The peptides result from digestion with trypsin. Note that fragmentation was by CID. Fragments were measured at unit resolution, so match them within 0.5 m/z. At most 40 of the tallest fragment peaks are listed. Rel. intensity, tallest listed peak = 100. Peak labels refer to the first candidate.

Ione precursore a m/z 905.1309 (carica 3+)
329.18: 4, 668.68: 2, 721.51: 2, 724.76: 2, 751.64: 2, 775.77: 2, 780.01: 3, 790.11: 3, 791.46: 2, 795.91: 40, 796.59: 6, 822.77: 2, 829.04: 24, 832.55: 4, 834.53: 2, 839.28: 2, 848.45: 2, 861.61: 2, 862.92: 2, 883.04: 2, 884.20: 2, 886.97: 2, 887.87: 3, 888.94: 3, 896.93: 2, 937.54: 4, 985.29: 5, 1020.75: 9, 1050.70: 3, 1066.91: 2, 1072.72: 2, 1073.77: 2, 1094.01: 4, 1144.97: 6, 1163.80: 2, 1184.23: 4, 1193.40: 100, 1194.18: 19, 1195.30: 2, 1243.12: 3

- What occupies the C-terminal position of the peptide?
  Arginine, symbol R.

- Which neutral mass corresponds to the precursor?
  2712.371 Da [(m/z − 1.00728) × 3].

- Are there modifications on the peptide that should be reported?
  Yep: carbamidomethylation on C9, a heavy SILAC label on K22 and a heavy SILAC label on R24.

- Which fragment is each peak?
    329.18 b3
  780.01 y14^2+
  795.91 y21^3+
  829.04 y22^3+
  832.55 b15^2+
  848.45 y15^2+
  937.54 y8
  985.29 y17^2+
  1020.75 y18^2+
  1050.70 y9
  1094.01 y19^2+
  1144.97 y20^2+
  1163.80 y10
  1184.23 y21-18^2+
  1193.40 y21^2+
  1243.12 y22^2+

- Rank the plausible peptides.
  {"NDVPTFAIC[Carbamidomethyl]HGPQILIDTDDLK[Label:13C(6)15N(2)]GR[Label:13C(6)15N(4)]": 0.99}

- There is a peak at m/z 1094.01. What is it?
  m/z: 1094.01 | Ion: y19^2+ | Description: the last 19 residues (FAICHGPQILIDTDDLKGR), charge 2+

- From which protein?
  Uncharacterized protein SAV1875 (SAV1875, P0A0K0), residues 97 to 120.